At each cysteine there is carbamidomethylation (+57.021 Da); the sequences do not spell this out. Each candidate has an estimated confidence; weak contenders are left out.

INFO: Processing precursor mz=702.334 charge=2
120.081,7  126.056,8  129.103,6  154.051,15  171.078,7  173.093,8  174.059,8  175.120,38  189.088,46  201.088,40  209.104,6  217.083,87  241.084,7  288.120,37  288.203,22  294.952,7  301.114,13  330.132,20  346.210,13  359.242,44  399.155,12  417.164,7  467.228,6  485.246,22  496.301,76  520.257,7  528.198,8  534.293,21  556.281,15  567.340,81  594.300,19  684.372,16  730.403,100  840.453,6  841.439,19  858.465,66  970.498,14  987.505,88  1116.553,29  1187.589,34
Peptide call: SEAEEQYAHALR
Est. probability: 0.99
Mods: none; Molecular formula: C59H90N18O22; Explained intensity: 84%; Measured neutral mass: 1402.653 Da; Order not shown by the fragments: S1-E2
Explained peaks: 173.093 (internal-EA-CO), 175.120 (y1+), 189.088 (a2+), 201.088 (internal-EA), 209.104 (internal-AH), 217.083 (b2+), 288.120 (b3+), 288.203 (y2+), 330.132 (internal-EAE), 359.242 (y3+), 399.155 (b4-H2O+), 417.164 (b4+), 485.246 (y8-H2O++), 496.301 (y4+), 528.198 (b5-H2O+), 567.340 (y5+), 594.300 (y10++), 730.403 (y6+), 841.439 (y7-NH3+), 858.465 (y7+), 987.505 (y8+), 1116.553 (y9+), 1187.589 (y10+)

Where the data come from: The sample was obtained from Homo sapiens. The experiment used HCD for fragmentation.